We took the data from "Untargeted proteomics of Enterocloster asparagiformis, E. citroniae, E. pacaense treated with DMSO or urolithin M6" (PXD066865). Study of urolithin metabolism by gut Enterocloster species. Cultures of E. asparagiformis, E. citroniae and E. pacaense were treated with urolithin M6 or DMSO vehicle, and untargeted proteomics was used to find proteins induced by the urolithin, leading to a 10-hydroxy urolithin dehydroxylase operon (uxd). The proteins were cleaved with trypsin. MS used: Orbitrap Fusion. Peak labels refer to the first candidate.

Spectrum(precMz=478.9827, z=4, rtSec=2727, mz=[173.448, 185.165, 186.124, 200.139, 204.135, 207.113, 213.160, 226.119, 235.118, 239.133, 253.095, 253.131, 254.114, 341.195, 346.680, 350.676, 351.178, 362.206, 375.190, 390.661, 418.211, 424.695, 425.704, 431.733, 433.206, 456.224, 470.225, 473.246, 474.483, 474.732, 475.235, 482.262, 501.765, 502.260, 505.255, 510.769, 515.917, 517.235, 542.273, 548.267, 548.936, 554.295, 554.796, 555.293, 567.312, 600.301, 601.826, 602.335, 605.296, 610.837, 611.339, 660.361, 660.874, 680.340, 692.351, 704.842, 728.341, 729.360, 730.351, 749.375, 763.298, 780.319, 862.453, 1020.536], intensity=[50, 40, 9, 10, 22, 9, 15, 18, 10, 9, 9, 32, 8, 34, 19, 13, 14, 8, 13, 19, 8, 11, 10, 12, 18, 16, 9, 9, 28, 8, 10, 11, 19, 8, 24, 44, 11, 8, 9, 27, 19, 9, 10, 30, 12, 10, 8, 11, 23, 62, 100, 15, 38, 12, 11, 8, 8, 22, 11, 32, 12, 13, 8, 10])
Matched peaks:
ion	m/z
y2 +GK	204.135
y3 +H	341.195
y4 +D	456.224
y5 +V	555.293
y6 +H	692.351
y6++	346.680
y7 +G	749.375
y7++	375.190
y8 +I	862.453
y8++	431.733
y9++ +T	482.262
y10 +G	1020.536
y10++	510.769
y11++ +I	567.312
y13++ +C[+58.0055]N	704.842
y13+++	470.225
y14+++ +H	515.917
y15+++ +P	548.267
b4	505.255
b4++	253.131
b6 +C[+58.0055]N	780.319
b6++	390.661
b13++	729.360
y2-H2O	186.124
y10-H2O++	501.765
y10-NH3++	502.260
b2-NH3	254.114
b9-H2O++	517.235
p-H2O++++	474.483
p-NH3++++	474.732
int. DH	253.095
Sequences that fit:
1. [+27.9949]-NKPHC[+58.0055]NIGTIGHVDHGK 0.35